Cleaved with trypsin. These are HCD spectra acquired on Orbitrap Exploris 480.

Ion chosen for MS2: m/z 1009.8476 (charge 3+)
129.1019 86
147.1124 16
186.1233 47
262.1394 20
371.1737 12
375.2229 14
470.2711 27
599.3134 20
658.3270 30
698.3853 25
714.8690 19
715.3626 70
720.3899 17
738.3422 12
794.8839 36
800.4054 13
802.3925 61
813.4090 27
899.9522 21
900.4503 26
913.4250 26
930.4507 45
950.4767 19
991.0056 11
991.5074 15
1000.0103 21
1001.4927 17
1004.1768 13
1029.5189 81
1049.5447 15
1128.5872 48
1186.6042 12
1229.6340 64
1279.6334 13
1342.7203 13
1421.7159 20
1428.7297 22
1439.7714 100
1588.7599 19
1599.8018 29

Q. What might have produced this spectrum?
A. GKGGGIEVDSTGKEIC[+57.0215]PLTVVQSPNELDK
How sure: firm

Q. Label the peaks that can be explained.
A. y1 (147.1124) | y2 (262.1394) | y3 (375.2229) | y6 (715.3626) | y7 (802.3925) | y8 (930.4507) | y9 (1029.5189) | y10 (1128.5872) | y11 (1229.6340) | y12 (1342.7203) | y13 (1439.7714) | y13^2+ (720.3899) | y14 (1599.8018) | y14^2+ (800.4054) | y23^2+ (1279.6334) | y27^2+ (1421.7159) | b2 (186.1233) | b6 (470.2711) | b7 (599.3134) | b8 (698.3853) | b9 (813.4090) | b11 (1001.4927) | b13 (1186.6042) | b14^2+ (658.3270) | b15 (1428.7297) | b15^2+ (714.8690) | b16 (1588.7599) | b16^2+ (794.8839) | b18^2+ (899.9522) | b19^2+ (950.4767) | b20^2+ (1000.0103) | b21^2+ (1049.5447) | y1-H2O (129.1019) | y8-NH3 (913.4250) | b20-H2O^2+ (991.0056) | prec-NH3^3+ (1004.1768) | int(IC[+57.0215]P) (371.1737) | b18^2+ isotope (900.4503) | b20-H2O^2+ isotope (991.5074)

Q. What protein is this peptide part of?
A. Kunitz-type trypsin inhibitor KTI1 (KTI1, P25272, Glycine max), residues 50 to 78.